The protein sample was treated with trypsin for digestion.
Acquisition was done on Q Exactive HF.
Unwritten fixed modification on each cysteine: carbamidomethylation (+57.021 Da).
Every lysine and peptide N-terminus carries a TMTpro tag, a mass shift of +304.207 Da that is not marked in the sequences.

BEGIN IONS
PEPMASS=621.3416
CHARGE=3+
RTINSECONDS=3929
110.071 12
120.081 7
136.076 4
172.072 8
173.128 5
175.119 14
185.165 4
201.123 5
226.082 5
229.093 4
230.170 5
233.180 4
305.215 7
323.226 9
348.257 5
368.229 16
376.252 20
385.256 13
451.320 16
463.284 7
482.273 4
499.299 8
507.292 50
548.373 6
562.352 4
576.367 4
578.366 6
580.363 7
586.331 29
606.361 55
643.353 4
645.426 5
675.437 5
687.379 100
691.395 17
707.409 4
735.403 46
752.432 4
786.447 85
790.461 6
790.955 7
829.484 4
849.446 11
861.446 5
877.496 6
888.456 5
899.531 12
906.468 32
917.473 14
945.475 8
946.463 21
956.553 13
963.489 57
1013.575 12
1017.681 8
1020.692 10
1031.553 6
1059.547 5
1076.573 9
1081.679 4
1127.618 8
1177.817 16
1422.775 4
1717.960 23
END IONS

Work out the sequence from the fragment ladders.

Neutral precursor mass: 1861.003 Da, from m/z 621.3416 at charge 3+.

Starting from water plus a proton (19.018), the y series reads from the C-terminus:
y1 175.119: +156.101 = R
y3 385.256: +210.137 = a gap that fits L/I + P (order open)
y4 499.299: +114.043 = N
y5 586.331: +87.032 = S
y6 687.379: +101.048 = T
y7 786.447: +99.068 = V
y8 899.531: +113.084 = L/I
y9 956.553: +57.022 = G
y10 1013.575: +57.022 = G
y11 1127.618: +114.043 = N
What remains between the final y ion and the whole peptide (MH+)? 734.39 = a stretch of undetermined residues

The b series is read from the N-terminus and starts from a proton (1.007):
b1 376.252: +375.245 = A with the terminal +304.21
b2 507.292: +131.040 = M
b3 606.361: +99.069 = V
b4 735.403: +129.042 = E
b5 849.446: +114.043 = N
b6 906.468: +57.022 = G
b7 963.489: +57.021 = G
b8 1076.573: +113.084 = L/I

Putting the steps together: AMVENGGLVTSN(210.137 Da)R. This is not a full sequence. L = Leu or Ile.

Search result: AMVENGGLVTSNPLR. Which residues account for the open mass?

The gap of 210.137 is PL, calculated 210.137.
Whole peptide: calculated 1861.005 Da, measured 1861.003.

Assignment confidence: 0.99
What each peak is: int NG at 172.072, int VT-CO at 173.128, y1 at 175.119, int VT at 201.123, int NGG at 229.093, tag ion at 305.215, a1 at 348.257, y3-NH3 at 368.229, b1 at 376.252, y3 at 385.256, y4-NH3 at 482.273, y4 at 499.299, b2 at 507.292, a3 at 578.366, y5 at 586.331, b3 at 606.361, y6 at 687.379, a4 at 707.409, b4 at 735.403, y7 at 786.447, b5 at 849.446, b6-H2O at 888.456, y8 at 899.531, b6 at 906.468, b7-H2O at 945.475, b7-NH3 at 946.463, y9 at 956.553, b7 at 963.489, y10 at 1013.575, b8-NH3 at 1059.547, b8 at 1076.573, y11 at 1127.618